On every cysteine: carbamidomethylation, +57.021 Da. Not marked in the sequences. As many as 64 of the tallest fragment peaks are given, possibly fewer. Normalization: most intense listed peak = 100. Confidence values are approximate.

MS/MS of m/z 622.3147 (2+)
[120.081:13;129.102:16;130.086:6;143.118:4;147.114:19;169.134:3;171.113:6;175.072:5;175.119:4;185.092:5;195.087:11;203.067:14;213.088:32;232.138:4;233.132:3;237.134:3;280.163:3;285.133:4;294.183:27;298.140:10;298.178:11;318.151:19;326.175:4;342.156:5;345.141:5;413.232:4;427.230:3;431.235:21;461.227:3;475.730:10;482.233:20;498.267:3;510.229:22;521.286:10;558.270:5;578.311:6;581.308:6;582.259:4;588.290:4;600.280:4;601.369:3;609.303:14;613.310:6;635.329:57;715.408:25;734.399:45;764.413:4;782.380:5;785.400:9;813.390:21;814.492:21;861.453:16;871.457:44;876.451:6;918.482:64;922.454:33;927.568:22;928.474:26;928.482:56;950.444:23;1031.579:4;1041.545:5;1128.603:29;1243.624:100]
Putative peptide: DSLGHVGFHFK
Probability: 0.99
Mods: none | Chemical formula: C58H82N16O15 | Calculated mass: 1242.6146 Da | Matched intensity: 68% | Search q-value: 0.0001 | Protein: Syntenin-1-like (LOC113504658, A0A7E5WQ52) | Position in protein: 205-215 | Neutral mass: 1242.615 Da | Order not shown by the fragments: none
Fragment ions:
[120.081:13 Imm-F;129.102:16 y(1)-18;130.086:6 y(1)-17;143.118:4 int. LG-28;147.114:19 y(1);169.134:3 unassigned;171.113:6 int. LG;175.072:5 a(2);175.119:4 unassigned;185.092:5 unassigned;195.087:11 int. GH;203.067:14 b(2);213.088:32 unassigned;232.138:4 unassigned;233.132:3 unassigned;237.134:3 int. HV;280.163:3 unassigned;285.133:4 int. FH;294.183:27 y(2);298.140:10 b(3)-18;298.178:11 unassigned;318.151:19 unassigned;326.175:4 unassigned;342.156:5 int. GFH;345.141:5 unassigned;413.232:4 y(3)-18;427.230:3 unassigned;431.235:21 y(3);461.227:3 unassigned;475.730:10 b(9)^2+;482.233:20 a(5);498.267:3 unassigned;510.229:22 b(5);521.286:10 y(9)^2+;558.270:5 unassigned;578.311:6 y(4);581.308:6 a(6);582.259:4 unassigned;588.290:4 unassigned;600.280:4 unassigned;601.369:3 unassigned;609.303:14 b(6);613.310:6 precursor-18^2+;635.329:57 y(5);715.408:25 unassigned;734.399:45 y(6);764.413:4 unassigned;782.380:5 unassigned;785.400:9 a(8);813.390:21 b(8);814.492:21 unassigned;861.453:16 unassigned;871.457:44 y(7);876.451:6 unassigned;918.482:64 unassigned;922.454:33 a(9);927.568:22 unassigned;928.474:26 unassigned;928.482:56 y(8);950.444:23 b(9);1031.579:4 unassigned;1041.545:5 y(9);1128.603:29 y(10);1243.624:100 precursor]

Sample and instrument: Species listed for the study: Spodoptera frugiperda and Trichoplusia ni. Sample conditions: strain: High Five; material: cells; extract: tryptic peptides, high pH reversed-phase prefractionated; method: MaxQuant Andromeda peak list, HCD FTMS. Enzyme: trypsin. Processing: isotope clusters collapsed and converted to charge 1; other peaks left as measured.